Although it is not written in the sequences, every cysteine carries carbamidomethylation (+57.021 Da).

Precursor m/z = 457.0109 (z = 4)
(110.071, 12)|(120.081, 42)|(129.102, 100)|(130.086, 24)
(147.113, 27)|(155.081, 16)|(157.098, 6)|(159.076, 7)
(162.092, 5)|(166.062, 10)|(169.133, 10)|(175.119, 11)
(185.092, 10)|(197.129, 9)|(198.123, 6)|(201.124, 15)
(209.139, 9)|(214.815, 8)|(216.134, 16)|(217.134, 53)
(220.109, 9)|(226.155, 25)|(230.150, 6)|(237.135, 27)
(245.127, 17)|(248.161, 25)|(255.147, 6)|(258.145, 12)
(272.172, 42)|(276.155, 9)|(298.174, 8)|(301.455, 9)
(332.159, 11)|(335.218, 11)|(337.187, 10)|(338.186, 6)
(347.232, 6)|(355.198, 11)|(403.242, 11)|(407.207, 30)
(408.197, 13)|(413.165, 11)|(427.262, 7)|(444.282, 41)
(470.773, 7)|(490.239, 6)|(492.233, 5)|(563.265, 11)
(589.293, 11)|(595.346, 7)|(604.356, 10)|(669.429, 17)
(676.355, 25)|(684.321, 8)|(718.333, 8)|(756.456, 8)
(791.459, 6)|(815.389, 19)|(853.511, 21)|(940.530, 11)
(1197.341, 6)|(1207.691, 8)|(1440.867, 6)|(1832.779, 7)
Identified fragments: y1 +K (147.11), y2 +T (248.16), y3 +V (347.23), y4 +P (444.28), y6 +PK (669.43), y6++ (335.22), y7 +S (756.46), y8 +P (853.51), y8++ (427.26), y9 +S (940.53), y9++ (470.77), y12 +PGI (1207.69), y12++ (604.36), y12+++ (403.24), b2 +PF (245.13), b3 +S (332.16), y1-H2O (129.10), y1-NH3 (130.09), y2-H2O (230.15), y12-H2O++ (595.35), a2 (217.13), internal GIS (258.15), internal ISP (298.17), internal PGIS (355.20), F immonium (120.08)
Putative peptide: PFSASKPGISPSPKPVTK (high)
Monoisotopic mass: 1824.0145 Da
Intensity explained: 52%
Residues the ladder does not order: P1-F2, A4-K6, P7-I9, P13-K14

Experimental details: The biological source of the sample is Sus scrofa domesticus. The digesting enzyme was trypsin. Note that the data were acquired on Q Exactive HF with HCD fragmentation.